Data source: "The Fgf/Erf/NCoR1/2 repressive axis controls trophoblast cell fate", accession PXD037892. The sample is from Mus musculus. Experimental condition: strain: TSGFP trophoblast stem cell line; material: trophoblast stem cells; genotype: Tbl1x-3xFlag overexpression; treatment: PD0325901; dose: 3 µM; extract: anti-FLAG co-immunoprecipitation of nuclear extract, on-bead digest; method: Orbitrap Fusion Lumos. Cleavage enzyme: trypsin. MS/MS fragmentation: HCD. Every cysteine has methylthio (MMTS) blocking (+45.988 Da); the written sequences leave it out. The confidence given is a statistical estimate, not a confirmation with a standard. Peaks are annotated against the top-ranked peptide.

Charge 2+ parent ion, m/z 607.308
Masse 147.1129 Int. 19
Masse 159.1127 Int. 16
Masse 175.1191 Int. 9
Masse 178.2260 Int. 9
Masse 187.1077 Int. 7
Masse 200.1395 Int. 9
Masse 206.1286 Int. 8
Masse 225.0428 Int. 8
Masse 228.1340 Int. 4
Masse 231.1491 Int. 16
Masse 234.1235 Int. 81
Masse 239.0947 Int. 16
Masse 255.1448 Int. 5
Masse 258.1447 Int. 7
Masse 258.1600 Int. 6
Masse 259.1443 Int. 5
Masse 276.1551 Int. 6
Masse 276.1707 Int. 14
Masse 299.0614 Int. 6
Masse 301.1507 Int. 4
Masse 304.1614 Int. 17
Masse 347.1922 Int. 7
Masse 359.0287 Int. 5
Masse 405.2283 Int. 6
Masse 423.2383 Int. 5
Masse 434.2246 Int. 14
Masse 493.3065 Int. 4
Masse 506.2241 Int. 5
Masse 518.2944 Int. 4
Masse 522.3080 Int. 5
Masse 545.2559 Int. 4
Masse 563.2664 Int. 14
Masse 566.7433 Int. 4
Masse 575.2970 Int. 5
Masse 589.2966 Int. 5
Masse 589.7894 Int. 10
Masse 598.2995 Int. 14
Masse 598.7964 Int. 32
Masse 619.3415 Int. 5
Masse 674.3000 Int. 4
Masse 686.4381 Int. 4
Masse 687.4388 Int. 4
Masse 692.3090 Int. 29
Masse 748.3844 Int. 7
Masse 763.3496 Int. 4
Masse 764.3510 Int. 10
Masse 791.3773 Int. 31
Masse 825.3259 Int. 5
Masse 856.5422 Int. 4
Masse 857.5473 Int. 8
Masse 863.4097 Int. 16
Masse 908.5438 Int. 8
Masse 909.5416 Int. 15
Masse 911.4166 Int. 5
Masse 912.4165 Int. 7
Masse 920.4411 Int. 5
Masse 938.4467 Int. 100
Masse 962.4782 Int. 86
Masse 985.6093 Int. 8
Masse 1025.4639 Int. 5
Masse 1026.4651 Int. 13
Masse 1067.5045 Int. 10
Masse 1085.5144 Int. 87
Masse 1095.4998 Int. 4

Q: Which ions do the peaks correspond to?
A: 147.11: y1; 258.14: y2-H2O; 258.16: b2-H2O; 259.14: b2-NH3; 276.16: y2; 276.17: b2; 347.19: y3; 405.23: b3-H2O; 423.24: b3; 434.22: y4; 522.31: b4; 545.26: y5-H2O; 563.27: y5; 598.30: precursor-H2O 2+; 598.80: precursor-NH3 2+; 674.30: y6-H2O; 692.31: y6; 791.38: y7; 1067.50: b9; 1085.51: y9

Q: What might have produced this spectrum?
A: KFFVEESAEK
Estimated probability: 0.99

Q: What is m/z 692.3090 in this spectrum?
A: m/z 692.3090 corresponds to y6, i.e. the last 6 residues (EESAEK), charge 1+.

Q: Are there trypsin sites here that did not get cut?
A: The count is 1, after K1.

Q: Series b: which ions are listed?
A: b2, b3, b4 and b9.